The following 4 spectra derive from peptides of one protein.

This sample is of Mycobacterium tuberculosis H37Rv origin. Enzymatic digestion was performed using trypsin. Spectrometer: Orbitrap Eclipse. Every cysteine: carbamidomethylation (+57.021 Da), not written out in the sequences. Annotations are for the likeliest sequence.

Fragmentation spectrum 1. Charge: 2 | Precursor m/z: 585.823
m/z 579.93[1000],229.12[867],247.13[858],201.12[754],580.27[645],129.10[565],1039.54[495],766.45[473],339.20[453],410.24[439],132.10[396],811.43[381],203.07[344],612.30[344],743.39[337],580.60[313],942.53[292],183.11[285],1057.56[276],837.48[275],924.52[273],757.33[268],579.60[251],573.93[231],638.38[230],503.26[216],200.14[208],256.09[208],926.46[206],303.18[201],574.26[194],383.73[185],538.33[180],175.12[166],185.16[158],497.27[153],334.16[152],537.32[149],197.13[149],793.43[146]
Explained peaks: 132.10 y1, 200.14 internal AK, 201.12 a2, 203.07 internal SD, 229.12 b2, 247.13 y2, 334.16 y3, 339.20 internal PLQ, 383.73 b7²⁺, 410.24 b4-H2O, 497.27 internal PLQAS, 612.30 internal PLQASD, 743.39 y7, 766.45 b7, 837.48 b8, 924.52 b9, 942.53 y9, 1039.54 b10, 1057.56 y10
Possible peptides:
* LDAKPLQASDL - 99%

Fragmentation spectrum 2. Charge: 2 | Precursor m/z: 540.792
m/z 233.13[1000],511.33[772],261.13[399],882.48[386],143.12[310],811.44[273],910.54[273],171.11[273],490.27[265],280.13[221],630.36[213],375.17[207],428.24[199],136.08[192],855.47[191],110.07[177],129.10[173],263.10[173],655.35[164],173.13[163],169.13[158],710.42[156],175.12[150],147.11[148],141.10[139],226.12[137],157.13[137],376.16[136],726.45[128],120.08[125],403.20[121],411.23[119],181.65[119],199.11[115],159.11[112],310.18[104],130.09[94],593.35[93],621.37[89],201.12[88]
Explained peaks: 129.10 y1-H2O, 130.09 y1-NH3, 136.08 immonium Y, 147.11 y1, 171.11 a2, 199.11 b2, 226.12 internal PAG, 310.18 y2, 411.23 y3, 490.27 y9²⁺, 655.35 y5, 811.44 y7, 882.48 y8
Possible peptides:
* TPAGVMITYK - 99%

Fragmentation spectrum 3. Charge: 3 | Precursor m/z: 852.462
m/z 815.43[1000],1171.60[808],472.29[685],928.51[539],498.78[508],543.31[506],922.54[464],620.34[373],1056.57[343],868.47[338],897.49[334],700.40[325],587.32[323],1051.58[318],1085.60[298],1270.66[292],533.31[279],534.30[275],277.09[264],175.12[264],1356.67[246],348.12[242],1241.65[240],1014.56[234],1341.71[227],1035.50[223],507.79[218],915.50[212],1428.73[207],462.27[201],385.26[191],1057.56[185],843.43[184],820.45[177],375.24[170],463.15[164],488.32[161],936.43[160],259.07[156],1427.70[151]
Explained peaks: 175.12 y1, 385.26 y3, 462.27 internal PPPGI, 472.29 y4, 533.31 internal PPPGIA, 587.32 y5, 700.40 y6, 815.43 y7, 820.45 b9, 868.47 y16²⁺, 928.51 y8, 1014.56 b11, 1056.57 y9, 1171.60 y10, 1270.66 y11, 1341.71 y12
Possible peptides:
* VTPPPGIASPPTVAVDQLDLDSPIR - 98%

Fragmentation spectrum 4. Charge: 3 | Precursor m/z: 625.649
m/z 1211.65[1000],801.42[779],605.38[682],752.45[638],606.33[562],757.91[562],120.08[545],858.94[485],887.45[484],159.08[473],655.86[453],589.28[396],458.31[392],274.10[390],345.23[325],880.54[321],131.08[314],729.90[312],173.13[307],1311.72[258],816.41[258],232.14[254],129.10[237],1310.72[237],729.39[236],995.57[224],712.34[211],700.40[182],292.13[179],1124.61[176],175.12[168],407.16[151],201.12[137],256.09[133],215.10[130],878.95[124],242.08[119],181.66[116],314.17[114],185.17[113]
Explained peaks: 120.08 immonium F, 131.08 a2, 159.08 b2, 175.12 y1, 232.14 y2, 256.09 b3-H2O, 274.10 b3, 292.13 internal SGF, 345.23 y3, 407.16 internal DSGF, 458.31 y4, 605.38 y5, 606.33 y10²⁺, 655.86 y11²⁺, 729.39 y12²⁺, 729.90 y12²⁺+i, 752.45 y6, 757.91 y13²⁺, 801.42 y14²⁺, 858.94 y15²⁺, 880.54 y7, 887.45 y16²⁺, 995.57 y8, 1124.61 y9, 1211.65 y10, 1310.72 y11, 1311.72 y11+i
Possible peptides:
* TGDSGFVSEDKFFIIGR - 99%

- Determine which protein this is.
  Long-chain-fatty-acid--AMP ligase FadD23 (fadD23, P9WQ47).

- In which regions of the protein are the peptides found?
  VTPPPGIASPPTVAVDQLDLDSPIR (130-154), TPAGVMITYK (177-186), TGDSGFVSEDKFFIIGR (444-460), LDAKPLQASDL (574-584).

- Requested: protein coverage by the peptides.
  Covered: 63 of 584 residues = 11%.